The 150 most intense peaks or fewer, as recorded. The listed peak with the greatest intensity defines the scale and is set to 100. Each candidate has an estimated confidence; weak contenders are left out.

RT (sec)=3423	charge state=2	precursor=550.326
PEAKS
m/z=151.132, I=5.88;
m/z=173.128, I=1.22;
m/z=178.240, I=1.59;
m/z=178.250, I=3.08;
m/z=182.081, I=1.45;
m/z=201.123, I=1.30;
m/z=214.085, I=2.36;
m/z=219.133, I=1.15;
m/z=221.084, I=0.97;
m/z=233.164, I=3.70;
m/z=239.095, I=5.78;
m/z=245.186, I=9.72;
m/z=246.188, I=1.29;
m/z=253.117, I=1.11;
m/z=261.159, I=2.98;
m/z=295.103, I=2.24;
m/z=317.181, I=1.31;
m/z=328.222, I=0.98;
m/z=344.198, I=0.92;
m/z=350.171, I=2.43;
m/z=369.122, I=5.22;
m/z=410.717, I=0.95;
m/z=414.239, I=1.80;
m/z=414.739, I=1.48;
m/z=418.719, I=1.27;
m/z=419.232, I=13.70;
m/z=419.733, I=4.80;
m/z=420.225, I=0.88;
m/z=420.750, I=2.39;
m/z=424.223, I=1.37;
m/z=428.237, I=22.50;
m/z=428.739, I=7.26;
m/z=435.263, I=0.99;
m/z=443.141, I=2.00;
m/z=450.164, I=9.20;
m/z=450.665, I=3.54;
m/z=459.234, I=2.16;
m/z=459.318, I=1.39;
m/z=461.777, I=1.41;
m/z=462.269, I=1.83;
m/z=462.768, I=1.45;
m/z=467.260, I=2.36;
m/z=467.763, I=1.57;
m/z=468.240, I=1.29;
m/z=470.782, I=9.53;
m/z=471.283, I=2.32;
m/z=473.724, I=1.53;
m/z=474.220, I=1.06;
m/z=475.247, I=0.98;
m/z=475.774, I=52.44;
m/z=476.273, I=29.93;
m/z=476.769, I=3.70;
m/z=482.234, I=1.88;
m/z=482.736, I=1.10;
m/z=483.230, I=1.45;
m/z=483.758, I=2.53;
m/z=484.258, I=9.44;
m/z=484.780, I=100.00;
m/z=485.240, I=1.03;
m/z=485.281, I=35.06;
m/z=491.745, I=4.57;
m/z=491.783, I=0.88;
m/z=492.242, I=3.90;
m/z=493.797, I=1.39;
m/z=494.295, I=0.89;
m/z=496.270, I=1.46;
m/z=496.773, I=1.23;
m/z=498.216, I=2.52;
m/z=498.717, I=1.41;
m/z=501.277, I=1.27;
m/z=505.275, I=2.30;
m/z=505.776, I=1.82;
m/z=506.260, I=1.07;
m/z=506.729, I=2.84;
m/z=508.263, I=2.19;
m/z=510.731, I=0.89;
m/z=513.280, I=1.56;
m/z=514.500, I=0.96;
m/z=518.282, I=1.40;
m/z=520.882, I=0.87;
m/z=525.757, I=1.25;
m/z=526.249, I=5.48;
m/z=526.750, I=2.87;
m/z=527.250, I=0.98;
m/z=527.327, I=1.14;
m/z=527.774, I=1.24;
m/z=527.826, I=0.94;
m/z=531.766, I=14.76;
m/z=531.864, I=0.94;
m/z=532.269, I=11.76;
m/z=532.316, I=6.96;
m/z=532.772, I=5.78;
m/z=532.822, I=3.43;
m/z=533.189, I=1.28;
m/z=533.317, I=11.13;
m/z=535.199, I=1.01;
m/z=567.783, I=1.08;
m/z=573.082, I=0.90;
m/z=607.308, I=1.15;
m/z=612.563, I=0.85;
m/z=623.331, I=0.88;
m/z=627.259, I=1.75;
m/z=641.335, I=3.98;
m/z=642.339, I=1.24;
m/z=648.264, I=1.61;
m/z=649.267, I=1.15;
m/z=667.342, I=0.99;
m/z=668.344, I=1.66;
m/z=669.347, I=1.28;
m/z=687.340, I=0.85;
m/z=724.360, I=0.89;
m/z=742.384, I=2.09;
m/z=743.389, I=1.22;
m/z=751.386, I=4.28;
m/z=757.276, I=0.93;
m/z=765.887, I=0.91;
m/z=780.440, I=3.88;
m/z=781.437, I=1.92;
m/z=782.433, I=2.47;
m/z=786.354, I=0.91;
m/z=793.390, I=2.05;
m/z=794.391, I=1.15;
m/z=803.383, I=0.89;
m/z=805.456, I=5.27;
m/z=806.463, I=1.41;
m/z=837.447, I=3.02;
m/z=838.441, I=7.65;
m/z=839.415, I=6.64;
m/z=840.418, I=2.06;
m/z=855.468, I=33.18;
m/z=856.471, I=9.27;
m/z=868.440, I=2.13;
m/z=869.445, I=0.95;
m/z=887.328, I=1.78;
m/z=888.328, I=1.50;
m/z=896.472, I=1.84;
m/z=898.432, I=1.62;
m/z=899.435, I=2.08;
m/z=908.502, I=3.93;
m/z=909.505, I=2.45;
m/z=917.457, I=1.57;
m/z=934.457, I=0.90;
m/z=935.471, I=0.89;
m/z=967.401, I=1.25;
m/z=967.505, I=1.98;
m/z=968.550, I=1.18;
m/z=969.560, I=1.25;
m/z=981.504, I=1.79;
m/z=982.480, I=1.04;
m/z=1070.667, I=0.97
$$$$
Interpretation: QRDIQTLIL
Posterior probability: 98%
Mods: none
Elemental formula: C48H86N14O15
Monoisotopic mass: 1098.6397 Da
Cleavages seen: 5 of 8
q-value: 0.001
Protein: Coiled-coil domain-containing protein 77 (CCDC77, Q9BR77)
Location: 215-223
Organism: Homo sapiens
Fragment annotation:
mz,ion
245.186,y2
246.188,y2 M+1
328.222,int. TLI
419.232,b7-H2O²⁺
419.733,b7-H2O²⁺ M+1
428.237,b7²⁺
428.739,b7²⁺ M+1
459.318,y4
475.774,b8-H2O²⁺
476.273,b8-H2O²⁺ M+1
484.780,b8²⁺
485.281,a4
513.280,b4
623.331,b5-H2O
641.335,b5
642.339,b5 M+1
742.384,b6
743.389,b6 M+1
838.441,b7-NH3
855.468,b7
856.471,b7 M+1
968.550,b8
969.560,b8 M+1

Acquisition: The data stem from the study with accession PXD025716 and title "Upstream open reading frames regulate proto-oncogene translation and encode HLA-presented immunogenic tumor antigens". The material is from Homo sapiens. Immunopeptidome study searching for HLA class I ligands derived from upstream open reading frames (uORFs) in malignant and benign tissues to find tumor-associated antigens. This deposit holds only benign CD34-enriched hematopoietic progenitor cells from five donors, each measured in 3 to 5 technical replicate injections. Sample details: material: CD34-enriched hematopoietic progenitor cells from mobilized blood; clinical group: benign (no hematological malignancy); extract: HLA class I peptides (W6/32 immunoaffinity); method: nano-LC-MS/MS, Orbitrap Fusion Lumos, CID, positive. No protease digestion was performed before the peptides were measured. Fragmentation type: CID.